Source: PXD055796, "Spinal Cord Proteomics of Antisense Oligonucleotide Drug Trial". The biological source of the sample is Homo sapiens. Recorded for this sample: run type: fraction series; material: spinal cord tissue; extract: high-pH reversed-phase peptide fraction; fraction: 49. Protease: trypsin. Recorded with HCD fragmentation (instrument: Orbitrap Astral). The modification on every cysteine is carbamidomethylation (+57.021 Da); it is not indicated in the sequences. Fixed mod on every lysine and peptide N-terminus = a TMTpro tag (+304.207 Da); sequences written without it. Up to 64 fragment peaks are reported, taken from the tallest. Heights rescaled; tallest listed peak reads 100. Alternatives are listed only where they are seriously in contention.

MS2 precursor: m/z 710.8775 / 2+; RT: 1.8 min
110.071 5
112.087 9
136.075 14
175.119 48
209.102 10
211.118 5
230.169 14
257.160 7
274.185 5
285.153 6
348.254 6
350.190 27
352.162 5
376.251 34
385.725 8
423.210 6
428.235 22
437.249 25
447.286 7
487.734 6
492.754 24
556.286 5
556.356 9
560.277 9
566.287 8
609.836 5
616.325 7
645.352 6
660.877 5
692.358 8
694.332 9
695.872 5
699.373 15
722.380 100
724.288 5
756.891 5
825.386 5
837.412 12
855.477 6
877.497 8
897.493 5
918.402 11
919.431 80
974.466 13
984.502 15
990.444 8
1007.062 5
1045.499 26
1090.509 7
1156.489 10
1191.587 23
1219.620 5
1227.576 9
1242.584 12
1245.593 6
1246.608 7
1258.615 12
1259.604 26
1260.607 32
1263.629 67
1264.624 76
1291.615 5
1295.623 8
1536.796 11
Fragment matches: H immonium at 110.071, R-NH3 immonium at 112.087, Y immonium at 136.075, y1 at 175.119, int. AH at 209.102, y2-NH3 at 257.160, y2 at 274.185, a1 at 348.254, int. HDV at 352.162, b1 at 376.251, b6²⁺ at 428.235, y3 at 437.249, b2 at 447.286, y8²⁺ at 487.734, b7²⁺ at 492.754, a3 at 556.356, y4 at 566.287, b4 at 699.373, y6 at 722.380, y7 at 837.412, y8 at 974.466, b7 at 984.502, y9 at 1045.499
Call: AAHDVGEYVR [very strong, 99%]
Formula: C56[13C]7H98N16[15N]2O19
Monoisotopic mass: 1419.7431 Da
Precursor error: -1.9 ppm
Cleavages seen: 8 of 9
Protein match: V-type proton ATPase subunit H (ATP6V1H, Q9UI12)
Protein's organism: Homo sapiens
Measured neutral mass: 1419.740 Da